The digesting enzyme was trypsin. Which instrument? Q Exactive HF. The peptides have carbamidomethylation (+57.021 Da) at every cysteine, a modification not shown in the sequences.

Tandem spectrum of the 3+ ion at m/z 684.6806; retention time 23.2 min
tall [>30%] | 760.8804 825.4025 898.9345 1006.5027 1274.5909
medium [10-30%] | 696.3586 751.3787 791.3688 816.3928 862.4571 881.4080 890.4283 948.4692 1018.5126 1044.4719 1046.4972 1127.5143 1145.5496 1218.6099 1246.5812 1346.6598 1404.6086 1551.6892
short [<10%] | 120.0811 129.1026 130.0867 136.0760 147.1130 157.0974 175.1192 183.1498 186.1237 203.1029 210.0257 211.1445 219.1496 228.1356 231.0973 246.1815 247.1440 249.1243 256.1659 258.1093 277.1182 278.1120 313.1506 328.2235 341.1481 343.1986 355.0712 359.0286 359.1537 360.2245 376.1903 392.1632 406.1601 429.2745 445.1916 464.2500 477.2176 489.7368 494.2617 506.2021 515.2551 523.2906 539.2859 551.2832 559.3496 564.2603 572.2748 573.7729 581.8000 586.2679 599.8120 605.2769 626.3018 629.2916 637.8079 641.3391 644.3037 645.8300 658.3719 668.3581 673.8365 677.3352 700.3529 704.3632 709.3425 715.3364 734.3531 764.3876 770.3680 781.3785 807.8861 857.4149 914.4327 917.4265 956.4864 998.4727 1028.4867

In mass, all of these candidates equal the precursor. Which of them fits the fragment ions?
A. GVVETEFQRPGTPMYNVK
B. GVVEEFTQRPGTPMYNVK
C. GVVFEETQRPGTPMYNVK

Candidate C, GVVFEETQRPGTPMYNVK. Matched b and y ions per candidate: 14 for A, 15 for B and 17 for C.

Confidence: 0.99
Peak assignments: Imm-F 120.0811 | a2 129.1026 | y1-NH3 130.0867 | Imm-Y 136.0760 | y1 147.1130 | b2 157.0974 | int. ET-CO 203.1029 | int. VF-CO 219.1496 | int. ET 231.0973 | y2 246.1815 | int. VF 247.1440 | int. FE-CO 249.1243 | b3 256.1659 | int. FE 277.1182 | int. YN 278.1120 | int. ETQ-H2O 341.1481 | y3-NH3 343.1986 | int. ETQ 359.1537 | y3 360.2245 | y6++ 376.1903 | int. PMY 392.1632 | int. FEE 406.1601 | b9-NH3++ 515.2551 | y4 523.2906 | y10++ 581.8000 | int. PMYNV 605.2769 | y11++ 645.8300 | y12++ 696.3586 | y6-NH3 734.3531 | y6 751.3787 | y13++ 760.8804 | y14-H2O++ 816.3928 | y14++ 825.4025 | b8 890.4283 | y15++ 898.9345 | y16++ 948.4692 | y9 1006.5027